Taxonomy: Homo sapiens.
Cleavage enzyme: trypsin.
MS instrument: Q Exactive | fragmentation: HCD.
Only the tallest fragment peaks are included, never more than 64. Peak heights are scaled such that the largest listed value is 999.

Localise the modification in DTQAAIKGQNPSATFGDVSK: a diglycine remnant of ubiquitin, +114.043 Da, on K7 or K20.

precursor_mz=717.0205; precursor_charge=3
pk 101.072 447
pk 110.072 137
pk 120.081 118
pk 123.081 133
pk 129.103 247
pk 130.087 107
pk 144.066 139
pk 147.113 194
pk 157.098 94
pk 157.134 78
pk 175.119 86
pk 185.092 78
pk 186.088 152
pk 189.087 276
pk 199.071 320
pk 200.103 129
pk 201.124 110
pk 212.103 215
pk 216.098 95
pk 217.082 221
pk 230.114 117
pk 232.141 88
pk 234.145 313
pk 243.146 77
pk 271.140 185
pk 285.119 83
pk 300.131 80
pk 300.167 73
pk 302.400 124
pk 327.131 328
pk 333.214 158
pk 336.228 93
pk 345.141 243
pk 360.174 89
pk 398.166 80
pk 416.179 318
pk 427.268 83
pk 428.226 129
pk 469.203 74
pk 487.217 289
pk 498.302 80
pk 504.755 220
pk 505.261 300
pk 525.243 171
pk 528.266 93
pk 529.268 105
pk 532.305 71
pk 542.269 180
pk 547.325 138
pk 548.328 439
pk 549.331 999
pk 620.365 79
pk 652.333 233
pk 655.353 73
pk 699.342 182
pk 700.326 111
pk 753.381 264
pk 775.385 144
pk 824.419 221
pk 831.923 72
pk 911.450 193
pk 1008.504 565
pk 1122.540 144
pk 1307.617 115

Supporting ion data: y2 at 234.145, y6 at 652.333 and y7 at 753.381. Fit: K7, not K20. The modification resides on K7; written in full, DTQAAIK[GG]GQNPSATFGDVSK.

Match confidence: 99%
Assignments:
y10 1008.504
immonium Q 101.072
b3-H2O 327.131
b2-H2O 199.071
b4 416.179
y2 234.145
y5 505.261
b5 487.217
a2 189.087
y7 753.381
y1-H2O 129.103
b3 345.141
y6 652.333
y8 824.419
b2 217.082
y10++ 504.755
internal NP 212.103
y1 147.113
y9 911.450
internal QAA 271.140
internal K[GG]GQN 542.269
y3 333.214
internal GQ 186.088
y14++ 775.385
y11 1122.540
internal QA 200.103
internal K[GG]GQ 428.226
immonium F 120.081
internal TQ 230.114
y13 1307.617
y1-NH3 130.087
internal PS-CO 157.098
internal AIK[GG] 427.268
b4-H2O 398.166
internal AAIK[GG] 498.302
internal GQN 300.131
internal PS 185.092
b5-H2O 469.203
internal K[GG]G 300.167
y15++ 831.923